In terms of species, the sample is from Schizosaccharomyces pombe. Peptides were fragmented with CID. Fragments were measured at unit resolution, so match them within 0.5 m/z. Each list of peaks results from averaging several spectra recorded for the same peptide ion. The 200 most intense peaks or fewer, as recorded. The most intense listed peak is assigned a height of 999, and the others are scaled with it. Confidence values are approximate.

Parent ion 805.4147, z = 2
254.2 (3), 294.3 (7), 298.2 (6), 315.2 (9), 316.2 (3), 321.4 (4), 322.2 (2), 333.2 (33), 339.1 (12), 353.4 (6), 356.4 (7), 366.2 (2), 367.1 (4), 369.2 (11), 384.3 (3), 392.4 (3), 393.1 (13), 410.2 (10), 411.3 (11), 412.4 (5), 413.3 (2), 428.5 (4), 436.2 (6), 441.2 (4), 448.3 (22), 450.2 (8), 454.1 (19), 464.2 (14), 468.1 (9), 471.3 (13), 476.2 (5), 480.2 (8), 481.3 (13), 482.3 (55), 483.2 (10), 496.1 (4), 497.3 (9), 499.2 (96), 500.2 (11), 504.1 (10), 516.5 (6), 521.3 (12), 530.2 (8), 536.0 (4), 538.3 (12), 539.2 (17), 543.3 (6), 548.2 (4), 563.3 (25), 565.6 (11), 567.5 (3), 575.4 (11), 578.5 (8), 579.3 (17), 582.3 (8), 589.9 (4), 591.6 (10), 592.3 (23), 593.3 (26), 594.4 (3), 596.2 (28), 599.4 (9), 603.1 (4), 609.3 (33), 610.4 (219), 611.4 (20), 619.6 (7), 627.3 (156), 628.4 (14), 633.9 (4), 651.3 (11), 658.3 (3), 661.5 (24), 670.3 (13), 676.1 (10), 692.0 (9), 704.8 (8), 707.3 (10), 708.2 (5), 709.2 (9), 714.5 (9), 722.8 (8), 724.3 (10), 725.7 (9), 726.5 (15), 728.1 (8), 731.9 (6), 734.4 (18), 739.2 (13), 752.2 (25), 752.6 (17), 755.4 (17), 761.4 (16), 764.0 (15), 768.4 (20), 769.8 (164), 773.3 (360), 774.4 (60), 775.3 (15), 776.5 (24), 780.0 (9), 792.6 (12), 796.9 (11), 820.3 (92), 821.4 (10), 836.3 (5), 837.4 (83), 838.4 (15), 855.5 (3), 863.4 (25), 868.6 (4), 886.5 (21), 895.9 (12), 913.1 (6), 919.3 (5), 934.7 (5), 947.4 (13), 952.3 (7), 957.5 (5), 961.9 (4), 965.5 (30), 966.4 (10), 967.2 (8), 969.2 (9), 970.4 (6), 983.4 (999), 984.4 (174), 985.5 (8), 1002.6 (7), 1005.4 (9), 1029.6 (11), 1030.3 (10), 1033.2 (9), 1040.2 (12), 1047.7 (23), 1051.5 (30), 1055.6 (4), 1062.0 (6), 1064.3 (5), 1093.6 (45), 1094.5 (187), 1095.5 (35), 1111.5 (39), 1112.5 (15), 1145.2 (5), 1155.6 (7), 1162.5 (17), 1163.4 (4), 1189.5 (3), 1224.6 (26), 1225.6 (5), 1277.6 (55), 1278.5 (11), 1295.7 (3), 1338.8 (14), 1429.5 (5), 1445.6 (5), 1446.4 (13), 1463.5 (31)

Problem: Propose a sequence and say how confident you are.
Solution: AAENLQPLPLDDWK, probability 0.99

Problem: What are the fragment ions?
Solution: 983.4 y8, 773.3 y6, 610.4 b6-NH3, 1094.5 y9-NH3, 984.4 y8 isotope, 769.8 y13^2, 627.3 b6, 499.2 b5, 820.3 b8-NH3, 837.4 b8, 774.4 y6 isotope, 482.3 b5-NH3, 1277.6 b12, 1093.6 y9-H2O, 1111.5 y9, 1095.5 y9-NH3 isotope, 333.2 y2, 609.3 b6-H2O, 965.5 y8-H2O, 1224.6 y10, 563.3 y4, 1047.7 b10, 448.3 y3, 886.5 y7, 611.4 b6-NH3 isotope, 838.4 b8 isotope, 1112.5 y9 isotope, 628.4 b6 isotope, 500.2 b5 isotope, 1278.5 b12 isotope, 966.4 y8-H2O isotope, 821.4 b8-NH3 isotope, 483.2 b5-NH3 isotope, 1225.6 y10 isotope

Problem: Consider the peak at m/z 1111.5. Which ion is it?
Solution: Ion: y9. m/z: 1111.5. Corresponds to the last 9 residues (QPLPLDDWK), charge 1+.

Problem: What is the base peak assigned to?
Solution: The peak at m/z 983.4 belongs to y8, i.e. the last 8 residues (PLPLDDWK), charge 1+.

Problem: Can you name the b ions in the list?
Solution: b5, b6, b8, b10 and b12.

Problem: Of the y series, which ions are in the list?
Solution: y2, y3, y4, y6, y7, y8, y9, y10 and y13.